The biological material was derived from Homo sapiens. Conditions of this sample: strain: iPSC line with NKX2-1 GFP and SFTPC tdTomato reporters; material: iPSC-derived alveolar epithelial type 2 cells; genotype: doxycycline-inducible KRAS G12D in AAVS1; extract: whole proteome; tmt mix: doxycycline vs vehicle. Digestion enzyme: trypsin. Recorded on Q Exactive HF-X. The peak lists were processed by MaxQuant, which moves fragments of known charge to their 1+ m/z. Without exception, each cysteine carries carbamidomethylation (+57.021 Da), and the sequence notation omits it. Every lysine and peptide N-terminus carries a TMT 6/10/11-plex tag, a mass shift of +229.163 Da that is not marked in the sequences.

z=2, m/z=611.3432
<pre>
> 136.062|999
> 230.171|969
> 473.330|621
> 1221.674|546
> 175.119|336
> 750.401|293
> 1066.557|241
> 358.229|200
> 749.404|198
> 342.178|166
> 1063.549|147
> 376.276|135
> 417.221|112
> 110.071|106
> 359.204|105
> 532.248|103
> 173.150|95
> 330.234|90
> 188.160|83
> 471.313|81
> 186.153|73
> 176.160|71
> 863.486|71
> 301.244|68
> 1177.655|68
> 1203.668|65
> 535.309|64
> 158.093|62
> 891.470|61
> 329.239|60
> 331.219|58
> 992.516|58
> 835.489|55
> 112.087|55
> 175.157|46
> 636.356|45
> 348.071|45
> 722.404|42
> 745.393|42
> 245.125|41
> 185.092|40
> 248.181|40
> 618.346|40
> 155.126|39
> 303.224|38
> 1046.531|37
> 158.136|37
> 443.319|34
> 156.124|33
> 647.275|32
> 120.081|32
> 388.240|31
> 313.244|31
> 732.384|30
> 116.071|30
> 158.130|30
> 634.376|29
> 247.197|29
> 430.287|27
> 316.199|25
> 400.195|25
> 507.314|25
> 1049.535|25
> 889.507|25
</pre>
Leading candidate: TGFTNIPSR (almost certain)
Mods: only the fixed ones
Formula: C51[13C]4H89N14[15N]O16
Precursor mass error: +0.2 ppm
Bond coverage: 7 of 8
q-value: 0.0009
Protein's organism: Homo sapiens
Observed mass: 1220.672 Da
Order not shown by the fragments: P7-S8
Assigned peaks: 175.119: y1 +R | 359.204: y3 +PS | 891.470: y8 | 331.219: b1 +T | 388.240: b2 +G | 535.309: b3 +F | 636.356: b4 +T | 750.401: b5 +N | 863.486: b6 +I | 158.093: y1-NH3 | 245.125: y2-NH3 | 342.178: y3-NH3 | 618.346: b4-H2O | 732.384: b5-H2O | 303.224: a1 | 507.314: a3 | 722.404: a5 | 835.489: a6 | 1221.674: precursor | 112.087: imm R-NH3 | 120.081: imm F | 230.171: tag ion